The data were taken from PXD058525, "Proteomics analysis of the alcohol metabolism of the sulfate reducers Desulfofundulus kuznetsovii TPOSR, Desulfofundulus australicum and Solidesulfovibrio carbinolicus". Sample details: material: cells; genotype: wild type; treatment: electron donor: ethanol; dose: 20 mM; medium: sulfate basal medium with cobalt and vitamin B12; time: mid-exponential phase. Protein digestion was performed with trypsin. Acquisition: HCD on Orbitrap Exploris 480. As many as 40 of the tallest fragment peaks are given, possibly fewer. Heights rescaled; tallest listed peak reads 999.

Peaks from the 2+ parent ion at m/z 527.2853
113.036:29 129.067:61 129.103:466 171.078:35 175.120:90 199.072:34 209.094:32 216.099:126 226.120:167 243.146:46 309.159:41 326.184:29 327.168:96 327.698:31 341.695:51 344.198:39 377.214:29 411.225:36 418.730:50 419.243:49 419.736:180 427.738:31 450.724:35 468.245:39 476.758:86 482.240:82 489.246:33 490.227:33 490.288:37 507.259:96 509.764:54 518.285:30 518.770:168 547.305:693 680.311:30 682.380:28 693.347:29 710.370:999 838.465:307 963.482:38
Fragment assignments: 175.120 -> y1 +R, 419.243 -> y3 +ML, 490.288 -> y4 +A, 547.305 -> y5 +G, 710.370 -> y6 +Y, 838.465 -> y7 +K, 419.736 -> y7^2+, 476.758 -> y8^2+ +N, 216.099 -> b2 +TN, 344.198 -> b3 +K, 507.259 -> b4 +Y, 693.347 -> y6-NH3, 411.225 -> y7-NH3^2+, 468.245 -> y8-NH3^2+, 199.072 -> b2-NH3, 326.184 -> b3-H2O, 327.168 -> b3-NH3, 489.246 -> b4-H2O, 309.159 -> b6-H2O^2+, 518.770 -> p-NH3^2+, 129.067 -> int GA, 243.146 -> int NK
Possible identities: {"TNKYGAMLR": "near certain, 99%"}
Modifications: none | Elemental formula: C45H76N14O13S | Precursor mass error: +11.7 ppm | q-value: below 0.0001 | Source protein: Asparagine--tRNA ligase (asnS, A0A4P6HN73) | Observed mass: 1052.556 Da